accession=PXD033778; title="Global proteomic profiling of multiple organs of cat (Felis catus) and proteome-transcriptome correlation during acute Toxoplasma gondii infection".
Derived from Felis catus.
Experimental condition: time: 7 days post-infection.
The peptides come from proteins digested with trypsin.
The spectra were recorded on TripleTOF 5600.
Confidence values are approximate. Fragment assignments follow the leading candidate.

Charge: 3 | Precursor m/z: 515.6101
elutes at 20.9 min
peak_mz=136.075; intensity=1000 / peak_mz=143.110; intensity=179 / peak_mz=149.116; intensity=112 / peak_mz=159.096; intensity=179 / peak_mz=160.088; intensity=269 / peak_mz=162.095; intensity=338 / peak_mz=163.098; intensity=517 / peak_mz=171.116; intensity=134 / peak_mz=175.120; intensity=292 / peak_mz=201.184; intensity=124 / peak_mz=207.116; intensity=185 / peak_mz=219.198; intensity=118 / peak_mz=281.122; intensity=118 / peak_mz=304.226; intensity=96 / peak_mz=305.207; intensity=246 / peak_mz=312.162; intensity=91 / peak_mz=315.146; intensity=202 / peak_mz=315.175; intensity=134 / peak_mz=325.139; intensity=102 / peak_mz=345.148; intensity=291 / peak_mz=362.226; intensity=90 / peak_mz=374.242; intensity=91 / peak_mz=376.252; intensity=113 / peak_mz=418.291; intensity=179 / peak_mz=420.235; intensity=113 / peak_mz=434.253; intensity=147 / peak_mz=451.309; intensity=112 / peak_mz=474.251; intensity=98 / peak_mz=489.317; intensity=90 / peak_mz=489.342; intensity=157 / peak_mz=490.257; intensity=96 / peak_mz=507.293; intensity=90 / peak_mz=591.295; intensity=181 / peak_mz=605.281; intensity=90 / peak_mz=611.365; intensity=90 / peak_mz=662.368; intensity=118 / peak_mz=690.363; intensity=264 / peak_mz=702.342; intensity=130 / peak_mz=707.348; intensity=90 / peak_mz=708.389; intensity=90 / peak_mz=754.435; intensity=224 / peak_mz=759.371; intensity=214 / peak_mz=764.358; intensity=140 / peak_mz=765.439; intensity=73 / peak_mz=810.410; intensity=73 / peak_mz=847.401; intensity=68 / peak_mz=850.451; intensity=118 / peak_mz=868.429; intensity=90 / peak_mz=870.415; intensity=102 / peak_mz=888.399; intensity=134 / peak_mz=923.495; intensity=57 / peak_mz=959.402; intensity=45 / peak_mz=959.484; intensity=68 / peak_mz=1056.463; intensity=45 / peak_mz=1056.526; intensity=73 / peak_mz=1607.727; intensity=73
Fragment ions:
ion	m/z
y1+	175.120
y4+	490.257
y5+	605.281
y6+	702.342
y7+	759.371
y8+	888.399
b1+	418.291
b2+	489.342
Candidate: (+304.21)-IAPAEGPDVSER
Certainty: good
Modified residues: an iTRAQ 8-plex tag on the N-terminus
Elemental formula: C59[13C]7H109N18[15N]O23
Mass error: -4.2 ppm
Share of listed intensity explained: 15%
Bond coverage: 8 of 11
Source protein: RRM domain-containing protein (IGF2BP2, A0ABI8A2J3)
Species: Felis catus
Observed mass: 1543.808 Da
Residues the ladder does not order: P3-A4, V9-E11